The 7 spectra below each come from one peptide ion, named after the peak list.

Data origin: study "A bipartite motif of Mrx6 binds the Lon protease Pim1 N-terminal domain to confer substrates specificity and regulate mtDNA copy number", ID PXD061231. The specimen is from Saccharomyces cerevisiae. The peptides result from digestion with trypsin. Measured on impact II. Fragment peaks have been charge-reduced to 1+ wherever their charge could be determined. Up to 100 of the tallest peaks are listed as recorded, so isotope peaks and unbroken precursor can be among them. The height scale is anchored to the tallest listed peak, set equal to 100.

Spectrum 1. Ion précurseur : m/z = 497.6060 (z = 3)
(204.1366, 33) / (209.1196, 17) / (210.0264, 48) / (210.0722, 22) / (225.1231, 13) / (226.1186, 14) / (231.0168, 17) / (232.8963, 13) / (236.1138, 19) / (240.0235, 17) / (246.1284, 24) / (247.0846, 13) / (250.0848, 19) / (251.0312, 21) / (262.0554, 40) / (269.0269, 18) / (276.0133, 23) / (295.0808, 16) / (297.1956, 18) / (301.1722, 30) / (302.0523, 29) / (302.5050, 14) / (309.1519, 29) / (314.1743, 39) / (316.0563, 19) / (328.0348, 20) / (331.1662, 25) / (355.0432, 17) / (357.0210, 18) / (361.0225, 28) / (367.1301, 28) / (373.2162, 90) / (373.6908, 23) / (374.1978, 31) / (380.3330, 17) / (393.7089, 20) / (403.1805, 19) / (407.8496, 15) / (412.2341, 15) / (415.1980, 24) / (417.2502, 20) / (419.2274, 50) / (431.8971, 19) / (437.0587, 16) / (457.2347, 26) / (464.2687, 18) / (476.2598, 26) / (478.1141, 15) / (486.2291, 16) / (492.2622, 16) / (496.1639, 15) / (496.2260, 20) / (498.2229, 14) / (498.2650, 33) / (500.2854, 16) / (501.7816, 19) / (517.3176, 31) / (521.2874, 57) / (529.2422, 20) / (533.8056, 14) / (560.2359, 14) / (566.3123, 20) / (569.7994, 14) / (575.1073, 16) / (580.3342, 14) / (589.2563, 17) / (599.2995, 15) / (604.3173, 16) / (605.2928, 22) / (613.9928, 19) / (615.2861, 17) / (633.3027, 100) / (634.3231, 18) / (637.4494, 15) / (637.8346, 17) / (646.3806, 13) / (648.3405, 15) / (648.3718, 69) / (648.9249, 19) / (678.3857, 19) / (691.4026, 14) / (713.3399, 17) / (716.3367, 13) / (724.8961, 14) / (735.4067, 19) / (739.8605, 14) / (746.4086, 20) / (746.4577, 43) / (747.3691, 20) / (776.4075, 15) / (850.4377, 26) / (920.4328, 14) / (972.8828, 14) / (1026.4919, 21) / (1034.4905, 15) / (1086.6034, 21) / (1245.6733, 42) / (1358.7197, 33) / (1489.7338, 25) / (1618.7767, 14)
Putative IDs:
1. KANDGFIPMSLIGK | 0.90
Annotation:
204.1366 → y2
648.3718 → y6
373.2162 → y7++
486.2291 → b5
633.3027 → b6
373.6908 → b7++
637.8346 → y12-NH3++
615.2861 → b6-H2O

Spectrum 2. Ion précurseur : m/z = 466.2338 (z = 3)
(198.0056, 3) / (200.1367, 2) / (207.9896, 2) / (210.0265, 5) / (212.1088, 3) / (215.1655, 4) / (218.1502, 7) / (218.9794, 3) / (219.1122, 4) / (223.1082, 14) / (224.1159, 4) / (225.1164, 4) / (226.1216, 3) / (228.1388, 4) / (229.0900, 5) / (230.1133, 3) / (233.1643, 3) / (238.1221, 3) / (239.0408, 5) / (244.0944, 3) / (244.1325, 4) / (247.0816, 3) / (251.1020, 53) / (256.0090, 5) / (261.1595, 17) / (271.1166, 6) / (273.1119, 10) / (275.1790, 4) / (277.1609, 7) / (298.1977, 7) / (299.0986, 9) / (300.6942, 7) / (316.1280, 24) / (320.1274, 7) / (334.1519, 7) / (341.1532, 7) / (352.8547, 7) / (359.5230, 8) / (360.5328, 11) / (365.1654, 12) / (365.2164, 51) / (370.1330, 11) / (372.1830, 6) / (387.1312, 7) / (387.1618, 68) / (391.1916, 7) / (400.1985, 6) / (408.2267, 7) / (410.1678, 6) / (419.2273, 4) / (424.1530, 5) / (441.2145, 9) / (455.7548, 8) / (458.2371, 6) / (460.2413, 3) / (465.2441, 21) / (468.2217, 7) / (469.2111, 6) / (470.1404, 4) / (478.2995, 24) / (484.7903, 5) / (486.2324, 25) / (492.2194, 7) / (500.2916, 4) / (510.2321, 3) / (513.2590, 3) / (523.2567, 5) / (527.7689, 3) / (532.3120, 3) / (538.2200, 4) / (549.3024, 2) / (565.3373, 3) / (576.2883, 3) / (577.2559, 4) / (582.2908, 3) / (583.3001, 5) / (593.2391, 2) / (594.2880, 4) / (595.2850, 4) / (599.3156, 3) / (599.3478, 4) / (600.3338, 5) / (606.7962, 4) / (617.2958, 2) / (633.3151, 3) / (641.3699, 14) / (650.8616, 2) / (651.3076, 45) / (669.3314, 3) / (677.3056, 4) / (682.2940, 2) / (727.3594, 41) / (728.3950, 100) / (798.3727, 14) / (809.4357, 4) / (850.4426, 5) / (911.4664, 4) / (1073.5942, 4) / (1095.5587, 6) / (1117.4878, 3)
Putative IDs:
1. NSNAVIFGEGFNK | 0.99
Annotation:
261.1595 → y2
408.2267 → y3
594.2880 → y5
651.3076 → y6
798.3727 → y7
911.4664 → y8
316.1280 → b3
387.1618 → b4
486.2324 → b5
599.3156 → b6
244.1325 → y2-NH3
391.1916 → y3-NH3
576.2883 → y5-H2O
577.2559 → y5-NH3
633.3151 → y12-NH3++
299.0986 → b3-NH3
370.1330 → b4-NH3
468.2217 → b5-H2O
469.2111 → b5-NH3
582.2908 → b6-NH3
458.2371 → a5
244.0944 → internal GEG

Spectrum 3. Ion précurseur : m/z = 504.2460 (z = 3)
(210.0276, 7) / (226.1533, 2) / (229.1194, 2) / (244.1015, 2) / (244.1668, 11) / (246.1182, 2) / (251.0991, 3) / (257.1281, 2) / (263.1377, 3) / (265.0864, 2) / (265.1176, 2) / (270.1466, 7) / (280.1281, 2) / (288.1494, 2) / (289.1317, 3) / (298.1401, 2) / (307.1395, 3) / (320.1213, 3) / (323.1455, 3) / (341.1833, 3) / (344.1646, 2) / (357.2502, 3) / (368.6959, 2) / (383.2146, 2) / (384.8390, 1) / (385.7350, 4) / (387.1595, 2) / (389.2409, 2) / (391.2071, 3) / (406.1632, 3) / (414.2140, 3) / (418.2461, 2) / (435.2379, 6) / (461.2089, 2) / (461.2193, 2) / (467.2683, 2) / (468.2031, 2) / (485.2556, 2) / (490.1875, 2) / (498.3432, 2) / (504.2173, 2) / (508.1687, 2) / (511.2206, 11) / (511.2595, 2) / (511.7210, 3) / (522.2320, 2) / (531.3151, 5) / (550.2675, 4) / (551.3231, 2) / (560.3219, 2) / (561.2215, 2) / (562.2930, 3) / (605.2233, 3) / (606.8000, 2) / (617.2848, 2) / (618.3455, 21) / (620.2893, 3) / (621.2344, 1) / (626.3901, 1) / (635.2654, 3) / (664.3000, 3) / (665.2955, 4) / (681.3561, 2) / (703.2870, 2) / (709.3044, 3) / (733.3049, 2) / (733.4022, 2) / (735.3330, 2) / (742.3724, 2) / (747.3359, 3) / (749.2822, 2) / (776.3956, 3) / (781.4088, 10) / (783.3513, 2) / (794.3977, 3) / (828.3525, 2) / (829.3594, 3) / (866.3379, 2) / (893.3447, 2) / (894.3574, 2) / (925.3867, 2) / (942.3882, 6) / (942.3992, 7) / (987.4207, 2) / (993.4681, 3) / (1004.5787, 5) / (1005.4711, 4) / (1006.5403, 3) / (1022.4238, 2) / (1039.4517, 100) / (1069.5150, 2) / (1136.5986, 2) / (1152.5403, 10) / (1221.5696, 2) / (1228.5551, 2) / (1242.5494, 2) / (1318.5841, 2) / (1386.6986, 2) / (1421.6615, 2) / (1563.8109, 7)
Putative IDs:
1. ALSSLPNYDDKC(cam)K | 0.99
Annotation:
307.1395 → y2
435.2379 → y3
550.2675 → y4
665.2955 → y5
828.3525 → y6
942.3992 → y7
1039.4517 → y8
1152.5403 → y9
620.2893 → y10++
289.1317 → y2-H2O
406.1632 → y6-NH3++
925.3867 → y7-NH3
1022.4238 → y8-NH3
511.2206 → y8-H2O++
1221.5696 → y10-H2O
1421.6615 → y12-H2O
341.1833 → b4-H2O
551.3231 → b6-H2O
244.1668 → a3
508.1687 → internal NYDD
605.2233 → internal PNYDD
511.7210 → y8-H2O++ M+1

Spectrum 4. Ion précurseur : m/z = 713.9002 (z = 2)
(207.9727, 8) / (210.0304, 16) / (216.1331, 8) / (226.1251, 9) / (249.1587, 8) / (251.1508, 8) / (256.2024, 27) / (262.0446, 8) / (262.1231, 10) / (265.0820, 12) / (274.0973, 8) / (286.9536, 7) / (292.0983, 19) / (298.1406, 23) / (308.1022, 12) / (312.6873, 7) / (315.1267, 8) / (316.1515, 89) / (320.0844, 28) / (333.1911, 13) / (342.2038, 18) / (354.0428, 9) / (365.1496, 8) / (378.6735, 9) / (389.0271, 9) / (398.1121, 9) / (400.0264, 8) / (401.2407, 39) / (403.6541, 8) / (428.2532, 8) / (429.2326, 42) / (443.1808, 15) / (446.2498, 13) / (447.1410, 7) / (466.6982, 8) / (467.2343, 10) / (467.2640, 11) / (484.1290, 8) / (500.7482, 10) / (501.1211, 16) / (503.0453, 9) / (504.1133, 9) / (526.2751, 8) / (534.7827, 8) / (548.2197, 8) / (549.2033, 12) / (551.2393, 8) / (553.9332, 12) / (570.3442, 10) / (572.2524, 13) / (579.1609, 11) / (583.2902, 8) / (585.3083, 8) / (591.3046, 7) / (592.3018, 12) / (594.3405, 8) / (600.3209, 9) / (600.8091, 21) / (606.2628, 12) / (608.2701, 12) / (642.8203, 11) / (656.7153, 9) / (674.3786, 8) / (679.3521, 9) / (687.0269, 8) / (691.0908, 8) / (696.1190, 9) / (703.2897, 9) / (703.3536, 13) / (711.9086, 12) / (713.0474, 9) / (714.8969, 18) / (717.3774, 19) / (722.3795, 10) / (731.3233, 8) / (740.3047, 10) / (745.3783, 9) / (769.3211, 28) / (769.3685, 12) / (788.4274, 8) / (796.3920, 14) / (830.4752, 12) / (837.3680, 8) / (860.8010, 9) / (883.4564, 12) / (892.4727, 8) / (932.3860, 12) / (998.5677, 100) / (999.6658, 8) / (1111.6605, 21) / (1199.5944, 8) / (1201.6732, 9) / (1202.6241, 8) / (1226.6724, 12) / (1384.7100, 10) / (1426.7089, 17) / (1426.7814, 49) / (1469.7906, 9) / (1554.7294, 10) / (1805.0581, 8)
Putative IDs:
1. LSDLPLNLEVWK | 0.99
Annotation:
333.1911 → y2
674.3786 → y5
788.4274 → y6
998.5677 → y8
1111.6605 → y9
1226.6724 → y10
316.1515 → b3
429.2326 → b4
298.1406 → b3-H2O
401.2407 → a4
1426.7814 → precursor
342.2038 → internal LEV

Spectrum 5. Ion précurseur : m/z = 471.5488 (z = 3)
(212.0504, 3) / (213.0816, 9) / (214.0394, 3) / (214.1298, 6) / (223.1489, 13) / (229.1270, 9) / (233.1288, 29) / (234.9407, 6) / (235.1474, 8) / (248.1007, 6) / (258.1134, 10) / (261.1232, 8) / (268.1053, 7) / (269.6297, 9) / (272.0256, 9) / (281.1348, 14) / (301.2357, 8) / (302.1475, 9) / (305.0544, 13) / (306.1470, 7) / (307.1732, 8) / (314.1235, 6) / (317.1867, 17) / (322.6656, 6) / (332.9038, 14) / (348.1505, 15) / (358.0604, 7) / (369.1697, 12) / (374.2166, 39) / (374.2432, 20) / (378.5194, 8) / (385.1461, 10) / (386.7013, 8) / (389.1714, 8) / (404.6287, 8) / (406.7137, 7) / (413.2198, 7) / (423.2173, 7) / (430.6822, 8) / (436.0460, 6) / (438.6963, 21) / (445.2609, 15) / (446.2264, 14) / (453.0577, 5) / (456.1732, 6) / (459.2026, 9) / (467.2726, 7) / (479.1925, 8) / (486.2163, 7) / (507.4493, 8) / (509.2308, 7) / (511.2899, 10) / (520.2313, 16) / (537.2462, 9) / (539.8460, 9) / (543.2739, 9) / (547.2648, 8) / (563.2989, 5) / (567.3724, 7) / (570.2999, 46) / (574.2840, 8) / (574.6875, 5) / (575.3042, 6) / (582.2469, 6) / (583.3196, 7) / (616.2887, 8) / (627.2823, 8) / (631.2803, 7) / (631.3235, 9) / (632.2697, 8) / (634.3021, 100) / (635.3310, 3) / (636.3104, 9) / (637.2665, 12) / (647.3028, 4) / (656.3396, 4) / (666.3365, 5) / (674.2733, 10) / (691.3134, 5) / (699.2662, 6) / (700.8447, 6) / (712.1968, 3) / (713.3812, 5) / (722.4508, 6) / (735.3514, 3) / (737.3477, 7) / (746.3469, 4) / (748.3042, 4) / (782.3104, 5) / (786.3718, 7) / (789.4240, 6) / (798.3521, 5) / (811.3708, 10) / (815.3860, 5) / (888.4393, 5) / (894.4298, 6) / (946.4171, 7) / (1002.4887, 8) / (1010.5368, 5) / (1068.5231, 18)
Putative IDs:
1. TTYTAEDGEAGAAR | 0.90
Annotation:
374.2166 → y4
574.2840 → y6
631.3235 → y7
746.3469 → y8
946.4171 → y10
782.3104 → b7
229.1270 → y2-NH3
348.1505 → b3-H2O
520.2313 → b5-H2O

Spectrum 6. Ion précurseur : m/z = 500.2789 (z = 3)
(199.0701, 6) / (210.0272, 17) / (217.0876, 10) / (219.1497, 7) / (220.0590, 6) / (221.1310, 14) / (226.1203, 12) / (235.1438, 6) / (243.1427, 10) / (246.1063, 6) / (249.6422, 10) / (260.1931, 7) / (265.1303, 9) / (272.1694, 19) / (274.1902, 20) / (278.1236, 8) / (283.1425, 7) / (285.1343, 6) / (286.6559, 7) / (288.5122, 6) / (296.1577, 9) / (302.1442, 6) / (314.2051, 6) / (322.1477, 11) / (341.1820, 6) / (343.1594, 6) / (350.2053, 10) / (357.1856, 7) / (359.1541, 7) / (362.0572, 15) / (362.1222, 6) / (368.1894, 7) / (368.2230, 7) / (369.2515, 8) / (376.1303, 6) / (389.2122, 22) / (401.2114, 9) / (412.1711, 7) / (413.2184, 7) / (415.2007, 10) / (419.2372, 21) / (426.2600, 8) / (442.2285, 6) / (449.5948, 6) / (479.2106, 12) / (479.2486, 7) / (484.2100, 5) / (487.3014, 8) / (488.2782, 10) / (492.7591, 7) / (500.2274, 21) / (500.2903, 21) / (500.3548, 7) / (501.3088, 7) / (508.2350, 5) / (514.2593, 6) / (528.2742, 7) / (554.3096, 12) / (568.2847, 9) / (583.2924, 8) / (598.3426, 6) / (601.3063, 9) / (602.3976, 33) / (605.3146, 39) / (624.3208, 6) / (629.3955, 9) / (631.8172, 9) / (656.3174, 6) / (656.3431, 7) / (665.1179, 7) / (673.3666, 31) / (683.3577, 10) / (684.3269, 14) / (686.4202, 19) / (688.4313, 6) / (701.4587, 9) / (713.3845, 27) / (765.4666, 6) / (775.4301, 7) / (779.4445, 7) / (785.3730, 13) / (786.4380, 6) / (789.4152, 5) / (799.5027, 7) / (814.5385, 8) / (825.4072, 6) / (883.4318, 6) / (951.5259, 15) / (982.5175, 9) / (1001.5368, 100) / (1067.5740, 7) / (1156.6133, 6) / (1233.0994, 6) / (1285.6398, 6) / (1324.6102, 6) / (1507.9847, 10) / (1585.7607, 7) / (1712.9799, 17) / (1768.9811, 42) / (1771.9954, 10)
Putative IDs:
1. DKDAVLAIANVDVR | 0.90
Annotation:
274.1902 → y2
389.2122 → y3
488.2782 → y4
673.3666 → y6
786.4380 → y7
419.2372 → y12+++
359.1541 → b3
265.1303 → b5++
713.3845 → b7
656.3431 → y6-NH3
226.1203 → b2-H2O
624.3208 → b6-H2O

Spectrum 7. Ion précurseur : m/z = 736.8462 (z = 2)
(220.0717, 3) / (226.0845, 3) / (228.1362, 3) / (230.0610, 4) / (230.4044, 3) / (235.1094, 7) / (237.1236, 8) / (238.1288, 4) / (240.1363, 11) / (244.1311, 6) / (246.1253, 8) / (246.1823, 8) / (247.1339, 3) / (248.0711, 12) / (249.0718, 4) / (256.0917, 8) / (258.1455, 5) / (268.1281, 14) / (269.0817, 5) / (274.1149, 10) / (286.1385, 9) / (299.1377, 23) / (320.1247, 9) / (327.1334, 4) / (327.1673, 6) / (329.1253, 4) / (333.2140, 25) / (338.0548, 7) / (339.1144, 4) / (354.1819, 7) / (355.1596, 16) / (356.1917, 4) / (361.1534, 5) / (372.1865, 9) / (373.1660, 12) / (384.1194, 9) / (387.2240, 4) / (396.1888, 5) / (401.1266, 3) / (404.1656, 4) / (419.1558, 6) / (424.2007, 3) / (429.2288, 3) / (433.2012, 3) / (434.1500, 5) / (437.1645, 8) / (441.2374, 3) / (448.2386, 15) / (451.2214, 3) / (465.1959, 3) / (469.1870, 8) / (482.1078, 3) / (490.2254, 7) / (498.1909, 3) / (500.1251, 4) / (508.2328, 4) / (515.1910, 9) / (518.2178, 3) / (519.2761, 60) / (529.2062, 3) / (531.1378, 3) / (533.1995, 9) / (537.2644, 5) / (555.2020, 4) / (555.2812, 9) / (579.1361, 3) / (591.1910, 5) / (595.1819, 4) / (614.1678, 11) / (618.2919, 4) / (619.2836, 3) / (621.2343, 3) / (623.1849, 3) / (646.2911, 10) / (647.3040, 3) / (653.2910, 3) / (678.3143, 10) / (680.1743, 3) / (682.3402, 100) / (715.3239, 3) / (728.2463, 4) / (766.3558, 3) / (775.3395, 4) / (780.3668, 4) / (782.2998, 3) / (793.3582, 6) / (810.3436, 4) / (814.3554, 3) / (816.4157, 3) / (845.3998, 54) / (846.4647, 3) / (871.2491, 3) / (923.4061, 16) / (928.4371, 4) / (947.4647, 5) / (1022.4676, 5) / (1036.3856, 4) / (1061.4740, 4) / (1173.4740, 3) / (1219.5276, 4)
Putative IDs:
1. YSSIVMNPYNER | 0.90
Annotation:
678.3143 → y5
923.4061 → y7
1022.4676 → y8
451.2214 → b4
775.3395 → y6-NH3
320.1247 → b3-H2O
433.2012 → b4-H2O